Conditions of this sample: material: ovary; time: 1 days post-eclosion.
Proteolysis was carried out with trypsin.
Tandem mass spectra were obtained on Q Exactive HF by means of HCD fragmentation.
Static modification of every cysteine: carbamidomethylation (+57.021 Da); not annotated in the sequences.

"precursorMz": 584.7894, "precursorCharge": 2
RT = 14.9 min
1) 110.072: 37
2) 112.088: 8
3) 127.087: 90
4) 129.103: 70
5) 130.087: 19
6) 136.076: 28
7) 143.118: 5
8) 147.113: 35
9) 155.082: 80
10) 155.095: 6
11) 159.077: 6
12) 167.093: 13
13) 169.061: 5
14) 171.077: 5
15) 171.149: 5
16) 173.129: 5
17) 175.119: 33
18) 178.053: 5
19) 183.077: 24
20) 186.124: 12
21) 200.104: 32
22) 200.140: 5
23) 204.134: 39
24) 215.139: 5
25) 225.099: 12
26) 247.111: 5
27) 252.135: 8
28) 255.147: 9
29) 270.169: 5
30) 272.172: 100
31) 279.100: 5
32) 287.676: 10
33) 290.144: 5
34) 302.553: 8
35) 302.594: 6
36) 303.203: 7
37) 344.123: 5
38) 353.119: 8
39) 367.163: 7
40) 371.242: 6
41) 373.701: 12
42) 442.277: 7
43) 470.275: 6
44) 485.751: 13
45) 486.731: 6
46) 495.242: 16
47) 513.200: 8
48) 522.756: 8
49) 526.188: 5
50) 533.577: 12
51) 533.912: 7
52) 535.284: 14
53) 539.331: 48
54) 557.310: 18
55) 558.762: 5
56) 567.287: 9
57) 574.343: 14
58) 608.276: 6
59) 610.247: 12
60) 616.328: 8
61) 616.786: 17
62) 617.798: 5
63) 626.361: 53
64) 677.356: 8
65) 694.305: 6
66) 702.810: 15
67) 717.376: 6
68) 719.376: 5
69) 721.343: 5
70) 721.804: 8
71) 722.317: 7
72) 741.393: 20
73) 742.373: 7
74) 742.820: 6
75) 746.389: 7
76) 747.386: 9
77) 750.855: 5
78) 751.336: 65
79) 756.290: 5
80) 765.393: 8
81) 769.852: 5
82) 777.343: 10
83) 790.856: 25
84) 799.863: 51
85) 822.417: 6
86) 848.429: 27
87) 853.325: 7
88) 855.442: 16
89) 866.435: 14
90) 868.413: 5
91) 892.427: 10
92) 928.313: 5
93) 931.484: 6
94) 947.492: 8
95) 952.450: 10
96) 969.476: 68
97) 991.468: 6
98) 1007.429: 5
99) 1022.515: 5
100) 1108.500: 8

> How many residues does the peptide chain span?
11 residues.

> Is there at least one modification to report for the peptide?
None.

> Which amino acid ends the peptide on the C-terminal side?
Arginine, R.

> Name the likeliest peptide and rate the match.
AQNNDSPAVPR
Certainty: 99%

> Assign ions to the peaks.
  272.172 y2
  969.476 y9
  626.361 y6
  539.331 y5
  175.119 y1
  200.104 b2
  183.077 b2-NH3
  741.393 y7
  855.442 y8
  952.450 y9-NH3
  255.147 y2-NH3
  112.088 imm. R-NH3
  442.277 y4
  371.242 y3
  526.188 b5-NH3
  344.123 internal-NND
  270.169 y5^2